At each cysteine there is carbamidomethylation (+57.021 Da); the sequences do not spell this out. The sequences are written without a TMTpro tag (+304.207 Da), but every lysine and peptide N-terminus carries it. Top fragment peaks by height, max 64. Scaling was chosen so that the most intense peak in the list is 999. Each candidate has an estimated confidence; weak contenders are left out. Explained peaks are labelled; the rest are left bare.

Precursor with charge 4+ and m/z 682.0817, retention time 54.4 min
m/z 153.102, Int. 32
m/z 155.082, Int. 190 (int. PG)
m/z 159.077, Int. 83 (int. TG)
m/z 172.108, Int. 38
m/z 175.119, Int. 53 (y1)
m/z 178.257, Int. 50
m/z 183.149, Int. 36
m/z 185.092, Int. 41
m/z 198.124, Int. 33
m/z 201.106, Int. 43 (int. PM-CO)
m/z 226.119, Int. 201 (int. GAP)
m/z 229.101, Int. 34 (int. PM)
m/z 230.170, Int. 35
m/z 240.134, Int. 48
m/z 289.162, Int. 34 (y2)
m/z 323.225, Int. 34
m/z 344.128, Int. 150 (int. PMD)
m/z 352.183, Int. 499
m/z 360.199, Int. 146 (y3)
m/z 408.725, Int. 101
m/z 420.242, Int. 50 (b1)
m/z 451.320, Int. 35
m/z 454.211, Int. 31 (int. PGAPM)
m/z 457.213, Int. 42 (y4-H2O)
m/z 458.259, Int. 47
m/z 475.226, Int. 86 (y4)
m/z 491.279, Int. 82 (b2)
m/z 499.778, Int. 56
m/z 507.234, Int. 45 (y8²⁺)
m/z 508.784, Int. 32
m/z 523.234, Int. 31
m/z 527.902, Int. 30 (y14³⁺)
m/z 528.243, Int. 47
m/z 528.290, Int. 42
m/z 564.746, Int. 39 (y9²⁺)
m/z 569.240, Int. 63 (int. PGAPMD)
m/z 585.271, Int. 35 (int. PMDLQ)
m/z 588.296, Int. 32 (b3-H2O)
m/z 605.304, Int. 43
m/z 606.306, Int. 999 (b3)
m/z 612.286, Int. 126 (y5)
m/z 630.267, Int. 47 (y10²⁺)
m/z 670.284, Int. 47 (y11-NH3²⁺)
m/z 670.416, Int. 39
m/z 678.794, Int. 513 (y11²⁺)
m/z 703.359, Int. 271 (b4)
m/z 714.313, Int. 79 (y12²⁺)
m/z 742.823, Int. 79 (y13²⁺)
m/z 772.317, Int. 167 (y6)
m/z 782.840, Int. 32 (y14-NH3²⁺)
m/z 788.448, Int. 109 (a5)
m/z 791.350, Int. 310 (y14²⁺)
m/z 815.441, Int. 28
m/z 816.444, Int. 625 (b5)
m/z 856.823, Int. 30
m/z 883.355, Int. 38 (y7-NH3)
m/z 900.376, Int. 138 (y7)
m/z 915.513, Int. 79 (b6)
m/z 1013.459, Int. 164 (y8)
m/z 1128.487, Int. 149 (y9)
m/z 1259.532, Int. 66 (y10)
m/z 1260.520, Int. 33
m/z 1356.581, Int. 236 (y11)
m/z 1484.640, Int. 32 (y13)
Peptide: DADPLVTGAPGAPMDLQCHDANR
Confidence: 99%
Next best: none
Modifications: only the fixed ones
Molecular formula: C107[13C]7H182N32[15N]2O39S2
Calculated mass: 2724.2920 Da
Mass error: +2.1 ppm
Bond coverage: 20 of 22
Protein: Myomesin 2 (Myom2, Q14BI5)
Organism: Mus musculus
Observed mass: 2724.298 Da
Order not shown by the fragments: T7-A9

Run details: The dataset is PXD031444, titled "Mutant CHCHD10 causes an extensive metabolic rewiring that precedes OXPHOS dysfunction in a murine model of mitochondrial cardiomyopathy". Material from Mus musculus was analysed. Sample conditions: material: heart. The protease used was trypsin. Acquired on Orbitrap Fusion Lumos with HCD.